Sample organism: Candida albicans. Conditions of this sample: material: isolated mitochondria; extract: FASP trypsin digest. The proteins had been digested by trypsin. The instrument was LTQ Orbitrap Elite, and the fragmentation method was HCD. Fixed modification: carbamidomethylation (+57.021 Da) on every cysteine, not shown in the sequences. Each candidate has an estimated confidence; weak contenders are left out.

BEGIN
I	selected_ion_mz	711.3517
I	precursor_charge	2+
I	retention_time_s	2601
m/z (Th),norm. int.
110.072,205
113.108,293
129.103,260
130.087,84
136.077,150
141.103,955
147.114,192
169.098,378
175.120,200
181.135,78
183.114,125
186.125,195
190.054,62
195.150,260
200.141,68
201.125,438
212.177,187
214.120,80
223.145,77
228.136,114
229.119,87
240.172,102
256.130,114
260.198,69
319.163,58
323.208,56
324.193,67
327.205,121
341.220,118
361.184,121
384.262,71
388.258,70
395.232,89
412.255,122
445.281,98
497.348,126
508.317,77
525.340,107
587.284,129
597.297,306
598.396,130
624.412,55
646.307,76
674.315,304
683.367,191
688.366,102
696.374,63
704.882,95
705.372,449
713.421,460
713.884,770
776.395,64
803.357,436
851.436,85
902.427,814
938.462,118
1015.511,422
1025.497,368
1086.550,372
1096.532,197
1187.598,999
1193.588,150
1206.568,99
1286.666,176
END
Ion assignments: y1 at 147.114, y2 at 260.198, y3 at 388.258, y4 at 445.281, y6 at 688.366, y7 at 851.436, y8 at 938.462, y9 at 1025.497, y10 at 1096.532, y11 at 1193.588, y11++ at 597.297, b2 at 229.119, y1-H2O at 129.103, y1-NH3 at 130.087, a2 at 201.125, imm Y at 136.077
Call: EVPASSYNEGQLK
Conf.: 99%
Modified residues: none; Calculated mass: 1420.6834 Da; Matched intensity: 21%; Backbone bonds with an ion: 10 of 12; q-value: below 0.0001; Protein's organism: Candida albicans; Measured neutral mass: 1420.689 Da; Order not fixed by the main ion series: E1-V2, N8-E9